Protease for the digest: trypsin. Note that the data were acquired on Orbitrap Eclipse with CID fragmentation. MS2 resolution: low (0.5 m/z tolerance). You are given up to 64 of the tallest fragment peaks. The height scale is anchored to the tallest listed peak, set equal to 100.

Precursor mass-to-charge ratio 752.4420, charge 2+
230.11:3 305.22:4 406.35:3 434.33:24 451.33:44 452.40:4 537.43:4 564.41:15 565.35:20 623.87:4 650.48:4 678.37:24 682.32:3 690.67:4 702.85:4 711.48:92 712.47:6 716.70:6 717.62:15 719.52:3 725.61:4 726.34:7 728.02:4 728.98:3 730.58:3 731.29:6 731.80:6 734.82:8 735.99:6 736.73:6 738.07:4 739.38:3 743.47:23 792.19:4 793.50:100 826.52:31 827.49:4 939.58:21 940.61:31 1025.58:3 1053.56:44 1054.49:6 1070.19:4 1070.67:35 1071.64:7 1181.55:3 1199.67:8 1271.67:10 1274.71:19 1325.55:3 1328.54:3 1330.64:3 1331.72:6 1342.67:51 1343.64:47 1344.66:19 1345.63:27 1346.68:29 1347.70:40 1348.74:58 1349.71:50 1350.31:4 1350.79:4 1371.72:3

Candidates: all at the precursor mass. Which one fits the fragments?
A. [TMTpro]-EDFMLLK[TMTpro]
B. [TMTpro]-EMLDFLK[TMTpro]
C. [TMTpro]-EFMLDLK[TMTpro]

B, sequence [TMTpro]-EMLDFLK[TMTpro]. Matched b and y ions by option: 7 for A, 12 for B and 8 for C.

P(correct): 98%
Fragment ions: b4 at 793.50; y3 at 711.48; b6 at 1053.56; y1 at 451.33; y6 at 1070.67; b5 at 940.61; y4 at 826.52; b3 at 678.37; b1 or y1-NH3 at 434.33; parent-H2O++ at 743.47; y5 at 939.58; b2 at 565.35; y2 at 564.41; y6 M+1 at 1071.64; y3 M+1 at 712.47; b6 M+1 at 1054.49; y4 M+1 at 827.49; y1 M+1 at 452.40; a2 at 537.43; a3 at 650.48; a6 at 1025.58; a1 at 406.35